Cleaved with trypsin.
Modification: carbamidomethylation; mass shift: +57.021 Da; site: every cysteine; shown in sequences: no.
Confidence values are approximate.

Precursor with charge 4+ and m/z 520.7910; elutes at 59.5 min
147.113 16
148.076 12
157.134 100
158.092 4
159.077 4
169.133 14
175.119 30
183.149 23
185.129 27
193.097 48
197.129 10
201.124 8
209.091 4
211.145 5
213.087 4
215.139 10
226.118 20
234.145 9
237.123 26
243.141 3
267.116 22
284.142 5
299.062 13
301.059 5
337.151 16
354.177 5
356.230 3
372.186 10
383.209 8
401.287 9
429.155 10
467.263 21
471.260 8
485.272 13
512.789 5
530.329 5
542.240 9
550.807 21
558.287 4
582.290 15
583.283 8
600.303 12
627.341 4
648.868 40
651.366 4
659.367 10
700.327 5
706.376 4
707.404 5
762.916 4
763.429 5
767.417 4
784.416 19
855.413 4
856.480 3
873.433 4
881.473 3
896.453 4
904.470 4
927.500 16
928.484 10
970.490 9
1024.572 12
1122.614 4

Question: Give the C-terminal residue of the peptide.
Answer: Arginine (R)

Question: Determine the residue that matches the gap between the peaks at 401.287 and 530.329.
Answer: They sit 129.042 apart, and that matches glutamate (E) (residue mass 129.043).

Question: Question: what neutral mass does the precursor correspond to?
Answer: A neutral mass of 2079.135 Da follows from (m/z − 1.00728) × 4.

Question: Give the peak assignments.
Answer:
175.12,y1 +R
401.29,y3 +II
530.33,y4 +E
659.37,y5 +E
550.81,y9(2+)
648.87,y11(2+) +PV
706.38,y12(2+) +D
471.26,y12(3+)
762.92,y13(2+) +L
185.13,b2 +AL
784.42,b7
881.47,b8 +P
158.09,y1-NH3
970.49,y8-NH3
157.13,a2
354.18,internal ENK-H2O
356.23,internal NKL
372.19,internal ENK
485.27,internal LENK

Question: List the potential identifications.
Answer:
- ALENKLDPVIGRDEEIIR (confidence 0.99)

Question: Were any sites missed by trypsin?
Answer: The chain stayed uncut after K5 and R12, which makes 2.

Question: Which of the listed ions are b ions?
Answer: b2, b7 and b8.